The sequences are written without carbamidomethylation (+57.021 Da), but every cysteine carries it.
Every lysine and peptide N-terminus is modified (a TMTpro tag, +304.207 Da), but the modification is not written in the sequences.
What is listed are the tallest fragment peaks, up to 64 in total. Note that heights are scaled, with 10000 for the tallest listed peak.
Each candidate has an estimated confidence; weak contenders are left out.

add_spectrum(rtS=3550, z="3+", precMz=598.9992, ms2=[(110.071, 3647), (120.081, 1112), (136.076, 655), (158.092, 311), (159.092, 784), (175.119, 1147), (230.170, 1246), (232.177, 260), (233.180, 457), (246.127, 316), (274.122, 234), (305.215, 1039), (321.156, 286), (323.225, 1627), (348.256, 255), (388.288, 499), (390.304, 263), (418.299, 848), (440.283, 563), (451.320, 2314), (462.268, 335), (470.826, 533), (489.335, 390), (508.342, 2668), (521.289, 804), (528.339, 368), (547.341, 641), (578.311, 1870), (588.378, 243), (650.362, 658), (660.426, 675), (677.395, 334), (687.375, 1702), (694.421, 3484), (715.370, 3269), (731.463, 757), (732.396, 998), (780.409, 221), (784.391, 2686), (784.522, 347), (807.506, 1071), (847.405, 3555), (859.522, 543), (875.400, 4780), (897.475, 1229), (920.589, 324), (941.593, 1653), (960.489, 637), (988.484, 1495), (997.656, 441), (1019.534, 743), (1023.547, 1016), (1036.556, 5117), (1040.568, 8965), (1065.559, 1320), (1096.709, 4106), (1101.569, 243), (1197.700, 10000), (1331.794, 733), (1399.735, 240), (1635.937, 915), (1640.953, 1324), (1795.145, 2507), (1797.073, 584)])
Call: TDGHCLIWGK, probability 99%
Modifications: only the fixed ones; Explained intensity: 36%; Backbone bonds with an ion: 8 of 9; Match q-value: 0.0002; Source protein: 7-dehydrocholesterol reductase (Dhcr7, Q9Z2Z8); Location: 360-369; Organism: Rattus norvegicus
Annotation:
| m/z | ion |
|---|---|
| 875.400 | b5 |
| 110.071 | imm. H |
| 847.405 | a5 |
| 694.421 | y3 |
| 715.370 | b4 |
| 508.342 | y2 |
| 451.320 | y1 |
| 578.311 | b3 |
| 687.375 | a4 |
| 988.484 | b6 |
| 807.506 | y4 |
| 305.215 | cleaved tag |
| 521.289 | b2 |
| 159.092 | imm. W |
| 960.489 | a6 |
| 677.395 | y3-NH3 |
| 920.589 | y5 |
| 1101.569 | b7 |

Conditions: Source species: Rattus norvegicus. Digestion enzyme: trypsin. The data come from Q Exactive HF.